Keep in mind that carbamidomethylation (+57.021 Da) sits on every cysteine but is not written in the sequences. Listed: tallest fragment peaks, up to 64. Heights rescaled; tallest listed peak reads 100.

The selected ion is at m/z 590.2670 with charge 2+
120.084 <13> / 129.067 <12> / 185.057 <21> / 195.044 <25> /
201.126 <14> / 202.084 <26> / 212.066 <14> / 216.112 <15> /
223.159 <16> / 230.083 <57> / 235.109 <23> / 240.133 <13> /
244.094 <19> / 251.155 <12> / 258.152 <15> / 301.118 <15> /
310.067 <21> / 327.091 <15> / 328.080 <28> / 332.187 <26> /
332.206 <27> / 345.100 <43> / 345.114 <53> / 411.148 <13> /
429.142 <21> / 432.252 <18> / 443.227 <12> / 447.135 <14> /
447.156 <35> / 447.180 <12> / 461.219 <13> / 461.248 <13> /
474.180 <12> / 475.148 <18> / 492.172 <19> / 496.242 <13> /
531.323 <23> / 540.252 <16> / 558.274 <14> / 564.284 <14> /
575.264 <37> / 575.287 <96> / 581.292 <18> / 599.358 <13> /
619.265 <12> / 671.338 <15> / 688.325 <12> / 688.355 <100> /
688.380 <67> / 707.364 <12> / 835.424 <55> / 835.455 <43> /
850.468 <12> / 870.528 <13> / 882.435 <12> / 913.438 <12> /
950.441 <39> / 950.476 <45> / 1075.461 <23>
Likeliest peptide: DNDFINEGQK (50%) / DNDFLNEGQK (50%)
Measured neutral mass: 1178.519 Da
Fragment annotation (top candidate):
a2+: 202.084
b2-H2O+: 212.066
b3-H2O+: 327.091
b3-NH3+: 328.080
y3+: 332.187
b3+: 345.100
y4-H2O+: 443.227
b4-NH3+: 475.148
b4+: 492.172
y5+: 575.287
y6-NH3+: 671.338
y6+: 688.355
y7+: 835.424
y8+: 950.441

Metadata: In terms of species, the sample is from Homo sapiens. Deep one-shot shotgun proteome profiling of an adult human dermal fibroblast cell line using a two-meter monolithic silica C18 capillary column without prefractionation. Triplicate measurements were merged to build a customised protein database for a project on iPS cells. The digesting enzyme was trypsin. Mass spectrometer: TripleTOF 5600.